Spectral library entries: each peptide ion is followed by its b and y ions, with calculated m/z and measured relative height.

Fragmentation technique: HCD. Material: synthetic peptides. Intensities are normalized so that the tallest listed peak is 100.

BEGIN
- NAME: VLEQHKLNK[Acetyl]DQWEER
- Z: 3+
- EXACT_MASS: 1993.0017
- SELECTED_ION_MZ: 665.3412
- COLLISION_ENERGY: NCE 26
1) 175.1190|4 (y1)
2) 213.1598|24 (b2)
3) 304.1616|13 (y2)
4) 342.2024|3 (b3)
5) 433.2041|3 (y3)
6) 566.8273|16 (b9++)
7) 607.3198|3 (b5)
8) 619.2834|12 (y4)
9) 624.3408|15 (b10++)
10) 688.3701|9 (b11++)
11) 694.3519|16 (y10++)
12) 747.3420|11 (y5)
13) 762.8813|46 (y11++)
14) 826.9106|22 (y12++)
15) 845.9310|5 (b13++)
16) 862.3690|14 (y6)
17) 891.4319|100 (y13++)
18) 947.9739|25 (y14++)
19) 1032.4745|4 (y7)
20) 1146.5175|4 (y8)
END

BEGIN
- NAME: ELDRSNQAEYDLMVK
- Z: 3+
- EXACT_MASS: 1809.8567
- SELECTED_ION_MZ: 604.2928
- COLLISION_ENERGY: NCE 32
1) 147.1128|35 (y1)
2) 243.1339|18 (b2)
3) 246.1812|40 (y2)
4) 377.2217|34 (y3)
5) 384.7017|4 (y6++)
6) 422.2014|12 (b7++)
7) 457.7200|3 (b8++)
8) 490.3058|42 (y4)
9) 514.2620|3 (b4)
10) 522.2413|4 (b9++)
11) 601.2940|10 (b5)
12) 605.3327|37 (y5)
13) 715.3369|32 (b6)
14) 727.3588|4 (y12++)
15) 768.3961|100 (y6)
16) 784.8723|32 (y13++)
17) 841.4143|3 (y14++)
18) 843.3955|24 (b7)
19) 897.4387|92 (y7)
20) 914.4326|15 (b8)
21) 968.4758|50 (y8)
22) 1043.4752|8 (b9)
END

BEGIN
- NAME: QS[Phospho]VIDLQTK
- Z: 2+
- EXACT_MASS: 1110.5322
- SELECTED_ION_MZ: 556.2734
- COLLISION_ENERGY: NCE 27
1) 147.1128|12 (y1)
2) 248.1605|20 (y2)
3) 296.0642|5 (b2)
4) 359.2107|8 (y6++)
5) 376.2191|16 (y3)
6) 395.1326|2 (b3)
7) 489.3031|31 (y4)
8) 604.3301|100 (y5)
9) 623.2437|3 (b5)
10) 717.4141|63 (y6)
11) 816.4825|12 (y7)
12) 983.4809|5 (y8)
END

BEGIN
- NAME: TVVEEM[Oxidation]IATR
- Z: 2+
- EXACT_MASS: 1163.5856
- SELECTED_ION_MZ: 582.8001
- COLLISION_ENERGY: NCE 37
1) 175.1190|45 (y1)
2) 201.1234|100 (b2)
3) 276.1666|13 (y2)
4) 300.1918|5 (b3)
5) 304.1653|4 (y5++)
6) 347.2037|28 (y3)
7) 460.2878|18 (y4)
8) 607.3232|14 (y5)
9) 736.3658|26 (y6)
10) 865.4084|38 (y7)
11) 964.4768|34 (y8)
END

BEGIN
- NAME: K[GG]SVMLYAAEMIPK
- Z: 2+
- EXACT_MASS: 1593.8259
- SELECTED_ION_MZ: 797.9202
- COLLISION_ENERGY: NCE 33
1) 147.1128|11 (y1)
2) 244.1656|100 (y2)
3) 330.1772|9 (b2)
4) 357.2496|10 (y3)
5) 429.2456|22 (b3)
6) 488.2901|8 (y4)
7) 560.2861|10 (b4)
8) 673.3702|9 (b5)
9) 688.3698|8 (y6)
10) 759.4069|16 (y7)
11) 922.4703|30 (y8)
12) 1035.5543|20 (y9)
13) 1107.5503|14 (b9)
14) 1166.5948|24 (y10)
15) 1238.5908|13 (b10)
16) 1265.6632|16 (y11)
17) 1351.6748|8 (b11)
18) 1352.6953|15 (y12)
END

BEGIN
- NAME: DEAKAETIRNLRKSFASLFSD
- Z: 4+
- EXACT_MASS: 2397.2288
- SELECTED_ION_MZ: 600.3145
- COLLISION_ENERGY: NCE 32
1) 134.0448|47 (y1)
2) 221.0768|100 (y2)
3) 245.0768|29 (b2)
4) 316.1139|5 (b3)
5) 368.1452|6 (y3)
6) 507.7644|1 (b9++)
7) 515.2460|2 (b5)
8) 538.2971|3 (b14+++)
9) 579.3011|2 (y10++)
10) 610.9989|2 (b16+++)
11) 640.0095|27 (b17+++)
12) 644.2886|1 (b6)
13) 677.7042|84 (b18+++)
14) 718.7271|2 (y19+++)
15) 726.7271|49 (b19+++)
16) 755.7377|8 (b20+++)
17) 959.5107|6 (b17++)
18) 1016.0527|11 (b18++)
END

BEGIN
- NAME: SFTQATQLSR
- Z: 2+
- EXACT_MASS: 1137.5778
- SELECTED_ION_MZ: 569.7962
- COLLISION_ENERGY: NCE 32
1) 175.1190|12 (y1)
2) 235.1077|42 (b2)
3) 262.1510|16 (y2)
4) 302.6743|2 (y5++)
5) 336.1554|10 (b3)
6) 375.2350|12 (y3)
7) 402.2221|1 (y7++)
8) 452.7460|8 (y8++)
9) 464.2140|2 (b4)
10) 503.2936|15 (y4)
11) 535.2511|4 (b5)
12) 604.3413|58 (y5)
13) 675.3784|100 (y6)
14) 803.4370|50 (y7)
15) 877.4414|5 (b8)
16) 904.4847|59 (y8)
END

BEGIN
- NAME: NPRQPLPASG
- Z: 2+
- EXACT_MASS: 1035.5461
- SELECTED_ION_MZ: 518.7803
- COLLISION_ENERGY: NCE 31
1) 163.0713|18 (y2)
2) 234.1084|3 (y3)
3) 297.1613|11 (b5++)
4) 331.1612|44 (y4)
5) 353.7034|9 (b6++)
6) 368.2041|7 (b3)
7) 402.2298|8 (b7++)
8) 437.7483|4 (b8++)
9) 496.2627|30 (b4)
10) 706.3995|100 (b6)
11) 874.4894|12 (b8)
END

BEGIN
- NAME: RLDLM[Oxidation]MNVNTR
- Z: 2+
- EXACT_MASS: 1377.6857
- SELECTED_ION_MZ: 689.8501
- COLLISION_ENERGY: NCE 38
1) 175.1190|65 (y1)
2) 270.1924|10 (b2)
3) 276.1666|15 (y2)
4) 385.2194|100 (b3)
5) 390.2096|5 (y3)
6) 489.2780|5 (y4)
7) 498.3035|15 (b4)
8) 603.3209|5 (y5)
9) 645.3389|28 (b5)
10) 734.3614|22 (y6)
11) 890.4222|10 (b7)
12) 994.4808|5 (y8)
END

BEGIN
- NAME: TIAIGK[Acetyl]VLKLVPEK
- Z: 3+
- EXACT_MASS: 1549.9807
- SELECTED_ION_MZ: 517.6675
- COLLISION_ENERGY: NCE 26
1) 147.1128|1 (y1)
2) 215.1390|12 (b2)
3) 286.1761|3 (b3)
4) 373.2082|10 (y3)
5) 548.3604|1 (y9++)
6) 576.8712|13 (y10++)
7) 585.3607|1 (y5)
8) 633.4132|12 (y11++)
9) 668.9318|100 (y12++)
10) 713.4556|1 (y6)
11) 725.4738|2 (y13++)
12) 826.5397|2 (y7)
13) 925.6081|2 (y8)
14) 1152.7351|1 (y10)
END

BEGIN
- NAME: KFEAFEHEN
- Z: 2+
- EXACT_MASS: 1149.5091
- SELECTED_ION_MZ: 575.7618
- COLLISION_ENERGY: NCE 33
1) 133.0608|20 (y1)
2) 262.1034|13 (y2)
3) 276.1707|27 (b2)
4) 399.1623|100 (y3)
5) 405.2133|17 (b3)
6) 445.2138|73 (b7++)
7) 476.2504|7 (b4)
8) 509.7351|37 (b8++)
9) 528.2049|20 (y4)
10) 623.3188|7 (b5)
11) 675.2733|17 (y5)
12) 746.3104|27 (y6)
13) 752.3614|33 (b6)
14) 875.3530|37 (y7)
15) 889.4203|17 (b7)
16) 1022.4214|40 (y8)
END

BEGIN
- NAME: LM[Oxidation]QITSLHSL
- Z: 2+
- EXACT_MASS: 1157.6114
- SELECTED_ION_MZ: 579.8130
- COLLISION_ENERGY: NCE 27
1) 110.0706|13 (imm. H)
2) 132.1019|15 (y1)
3) 219.1339|11 (y2)
4) 261.1267|49 (b2)
5) 356.1928|24 (y3)
6) 389.1853|43 (b3)
7) 449.7533|4 (y8++)
8) 469.2769|8 (y4)
9) 470.7497|10 (b8++)
10) 502.2694|12 (b4)
11) 514.2657|14 (b9++)
12) 523.2710|42 (y9++)
13) 556.3090|24 (y5)
14) 657.3566|65 (y6)
15) 690.3491|3 (b6)
16) 770.4407|38 (y7)
17) 803.4332|4 (b7)
18) 898.4993|100 (y8)
19) 1027.5240|7 (b9)
20) 1045.5347|10 (y9)
END

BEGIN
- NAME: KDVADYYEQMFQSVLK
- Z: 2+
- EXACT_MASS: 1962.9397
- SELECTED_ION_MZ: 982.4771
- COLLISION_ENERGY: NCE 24
1) 147.1128|50 (y1)
2) 260.1969|100 (y2)
3) 529.2617|50 (b5)
4) 1435.6926|50 (y11)
END